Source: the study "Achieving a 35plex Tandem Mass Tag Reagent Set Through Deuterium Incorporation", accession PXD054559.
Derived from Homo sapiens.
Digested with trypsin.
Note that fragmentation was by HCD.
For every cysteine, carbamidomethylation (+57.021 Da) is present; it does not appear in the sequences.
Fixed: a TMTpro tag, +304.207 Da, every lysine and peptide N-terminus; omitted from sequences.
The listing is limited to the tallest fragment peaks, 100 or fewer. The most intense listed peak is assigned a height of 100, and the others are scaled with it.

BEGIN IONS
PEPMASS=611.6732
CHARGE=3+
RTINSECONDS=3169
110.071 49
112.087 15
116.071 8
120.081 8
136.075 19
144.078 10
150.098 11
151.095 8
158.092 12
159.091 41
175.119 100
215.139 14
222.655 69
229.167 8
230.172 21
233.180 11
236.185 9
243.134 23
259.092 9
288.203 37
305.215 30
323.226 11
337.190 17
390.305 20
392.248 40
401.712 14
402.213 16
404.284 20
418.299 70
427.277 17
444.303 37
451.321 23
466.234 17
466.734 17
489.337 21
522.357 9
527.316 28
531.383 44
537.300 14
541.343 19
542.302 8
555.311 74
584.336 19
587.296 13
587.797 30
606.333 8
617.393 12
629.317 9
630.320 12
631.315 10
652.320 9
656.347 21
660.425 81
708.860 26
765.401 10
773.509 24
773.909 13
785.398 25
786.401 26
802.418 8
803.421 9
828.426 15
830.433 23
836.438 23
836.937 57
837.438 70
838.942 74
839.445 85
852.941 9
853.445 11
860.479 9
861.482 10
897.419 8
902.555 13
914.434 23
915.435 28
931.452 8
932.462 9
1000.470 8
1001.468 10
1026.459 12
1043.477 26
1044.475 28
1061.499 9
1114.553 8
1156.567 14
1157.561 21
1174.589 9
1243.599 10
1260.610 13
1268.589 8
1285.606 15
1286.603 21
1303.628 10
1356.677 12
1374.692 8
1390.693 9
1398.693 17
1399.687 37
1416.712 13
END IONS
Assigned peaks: 175.119 [y1], 288.203 [y2], 444.303 [y3], 222.655 [y3^2], 337.190 [y5^2], 802.418 [y6], 401.712 [y6^2], 931.452 [y7], 466.234 [y7^2], 587.296 [y9^2], 418.299 [b1], 531.383 [b2], 660.425 [b3], 773.509 [b4], 902.555 [b5], 158.092 [y1-NH3], 427.277 [y3-NH3], 542.302 [y4-NH3], 656.347 [y5-NH3], 914.434 [y7-NH3], 1043.477 [y8-NH3], 1156.567 [y9-NH3], 1285.606 [y10-NH3], 1398.693 [y11-NH3], 390.305 [a1], 112.087 [imm. R-NH3], 305.215 [cleaved tag], 466.734 [y7^2 M+1], 932.462 [y7 M+1], 1044.475 [y8-NH3 M+1], 1286.603 [y10-NH3 M+1]
Top hit: ILELEEENDRLR
Reliability: very strong
Modified residues: only the fixed ones
Formula: C72[13C]7H134N20[15N]2O27
Calculated monoisotopic mass: 1831.9964 Da
Mass error: +0.7 ppm
Share of listed intensity explained: 38%
Backbone bonds with an ion: 10 of 11
Protein: Golgin subfamily B member 1 (GOLGB1, Q14789)
Protein's organism: Homo sapiens
Precursor neutral mass: 1831.998 Da